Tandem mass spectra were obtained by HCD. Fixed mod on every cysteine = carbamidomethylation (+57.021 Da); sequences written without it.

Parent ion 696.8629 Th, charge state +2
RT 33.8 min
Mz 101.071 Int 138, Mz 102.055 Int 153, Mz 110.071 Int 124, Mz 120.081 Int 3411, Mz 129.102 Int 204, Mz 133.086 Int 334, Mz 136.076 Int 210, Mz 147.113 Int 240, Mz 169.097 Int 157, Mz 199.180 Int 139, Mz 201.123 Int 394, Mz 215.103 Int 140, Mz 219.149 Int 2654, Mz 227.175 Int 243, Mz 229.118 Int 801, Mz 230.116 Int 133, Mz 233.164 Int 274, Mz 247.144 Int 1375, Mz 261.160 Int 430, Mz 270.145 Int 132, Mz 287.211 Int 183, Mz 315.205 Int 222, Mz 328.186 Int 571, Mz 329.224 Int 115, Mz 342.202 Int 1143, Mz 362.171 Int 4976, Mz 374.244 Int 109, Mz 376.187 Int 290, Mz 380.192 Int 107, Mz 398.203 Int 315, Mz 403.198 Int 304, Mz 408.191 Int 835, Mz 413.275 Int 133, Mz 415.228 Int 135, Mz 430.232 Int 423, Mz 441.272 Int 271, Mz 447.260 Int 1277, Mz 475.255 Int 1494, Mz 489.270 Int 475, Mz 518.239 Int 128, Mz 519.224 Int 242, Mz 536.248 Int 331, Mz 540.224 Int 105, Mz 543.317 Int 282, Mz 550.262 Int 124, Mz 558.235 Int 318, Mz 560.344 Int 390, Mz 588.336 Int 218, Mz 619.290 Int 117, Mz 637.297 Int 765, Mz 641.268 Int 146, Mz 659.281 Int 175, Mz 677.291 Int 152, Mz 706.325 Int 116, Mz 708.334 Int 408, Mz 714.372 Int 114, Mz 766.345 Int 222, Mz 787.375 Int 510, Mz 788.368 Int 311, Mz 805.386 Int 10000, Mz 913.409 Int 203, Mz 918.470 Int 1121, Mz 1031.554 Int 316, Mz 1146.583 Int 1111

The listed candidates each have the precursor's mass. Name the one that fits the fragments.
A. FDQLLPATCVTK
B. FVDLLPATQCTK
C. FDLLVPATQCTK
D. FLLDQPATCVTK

The answer is B. Matching the b and y ions to the spectrum gives 2 for A, 14 for B, 10 for C and 5 for D.

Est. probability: 0.99
Assignments: {"y(7)": 805.39, "b(3)": 362.17, "Imm-F": 120.08, "a(2)": 219.15, "b(4)": 475.26, "b(2)": 247.14, "a(4)": 447.26, "DLL internal": 342.20, "y(8)": 918.47, "y(10)": 1146.58, "y(3)": 408.19, "DL internal": 229.12, "y(5)": 637.30, "VDL internal": 328.19, "y(7)-H2O": 787.38, "y(6)": 708.33, "DL-CO internal": 201.12, "a(5)": 560.34, "y(4)": 536.25, "PATQC internal": 558.24, "y(9)": 1031.55, "PATQ internal": 398.20, "y(7)++": 403.20, "VDLL internal": 441.27, "LL internal": 227.18, "y(4)-NH3": 519.22, "y(1)": 147.11, "b(5)": 588.34, "y(1)-H2O": 129.10, "PATQCT internal": 659.28, "PA internal": 169.10, "VD internal": 215.10, "LL-CO internal": 199.18, "Imm-Q": 101.07, "PAT internal": 270.15, "y(4)-H2O": 518.24, "y(5)-H2O": 619.29}